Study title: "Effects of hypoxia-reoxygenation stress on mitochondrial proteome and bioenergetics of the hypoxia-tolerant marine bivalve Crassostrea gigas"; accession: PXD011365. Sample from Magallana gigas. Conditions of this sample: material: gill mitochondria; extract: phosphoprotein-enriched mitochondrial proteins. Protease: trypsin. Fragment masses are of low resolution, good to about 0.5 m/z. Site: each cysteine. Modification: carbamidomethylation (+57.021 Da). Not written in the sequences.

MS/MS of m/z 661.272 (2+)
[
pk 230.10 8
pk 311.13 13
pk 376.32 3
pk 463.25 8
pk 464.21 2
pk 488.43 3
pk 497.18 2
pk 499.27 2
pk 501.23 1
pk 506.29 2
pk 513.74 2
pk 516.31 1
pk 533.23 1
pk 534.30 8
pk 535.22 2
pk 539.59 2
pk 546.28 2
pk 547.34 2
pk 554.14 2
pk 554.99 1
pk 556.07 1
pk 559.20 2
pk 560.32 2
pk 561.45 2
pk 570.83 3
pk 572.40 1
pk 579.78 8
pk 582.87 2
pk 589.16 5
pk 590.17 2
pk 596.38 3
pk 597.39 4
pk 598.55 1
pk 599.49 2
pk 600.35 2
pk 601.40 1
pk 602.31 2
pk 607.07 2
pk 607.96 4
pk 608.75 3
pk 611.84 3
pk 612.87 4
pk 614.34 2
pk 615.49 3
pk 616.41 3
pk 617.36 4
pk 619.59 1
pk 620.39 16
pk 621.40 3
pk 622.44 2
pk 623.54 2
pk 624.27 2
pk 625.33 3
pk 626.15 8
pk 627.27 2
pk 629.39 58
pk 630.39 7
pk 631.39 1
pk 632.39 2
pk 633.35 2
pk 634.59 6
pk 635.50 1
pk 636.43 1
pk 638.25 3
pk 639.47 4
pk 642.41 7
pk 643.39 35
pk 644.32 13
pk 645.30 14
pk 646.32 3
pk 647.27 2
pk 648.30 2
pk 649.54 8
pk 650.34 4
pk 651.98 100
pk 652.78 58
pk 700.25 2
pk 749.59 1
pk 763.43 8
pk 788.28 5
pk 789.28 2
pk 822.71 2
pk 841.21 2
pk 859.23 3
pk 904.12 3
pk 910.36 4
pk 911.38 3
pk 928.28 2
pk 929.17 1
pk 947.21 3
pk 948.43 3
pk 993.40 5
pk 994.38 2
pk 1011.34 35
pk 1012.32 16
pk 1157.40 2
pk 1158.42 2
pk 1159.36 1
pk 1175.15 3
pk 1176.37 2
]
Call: YM[Oxidation]TM[Oxidation]NDASTQK (99%)
PTMs: oxidation on M2 and oxidation on M4
Formula: C52H84N14O22S2
Calculated mass: 1320.5326 Da
Explained intensity: 40%
Bonds covered: 7 of 10
Order not fixed by the main ion series: N5-D6, T9-K11
Matched peaks: 651.98 p-H2O²⁺, 1011.34 y9, 1012.32 y9 iso1, 645.30 a5, 311.13 b2, 534.30 y5, 463.25 y4, 763.43 y7, 579.78 y10²⁺, 788.28 b6, 993.40 y9-H2O, 910.36 y8, 376.32 y3, 859.23 b7, 911.38 y8 iso1, 841.21 b7-H2O, 559.20 b4, 535.22 y5 iso1, 994.38 y9-H2O iso1, 789.28 b6 iso1, 464.21 y4 iso1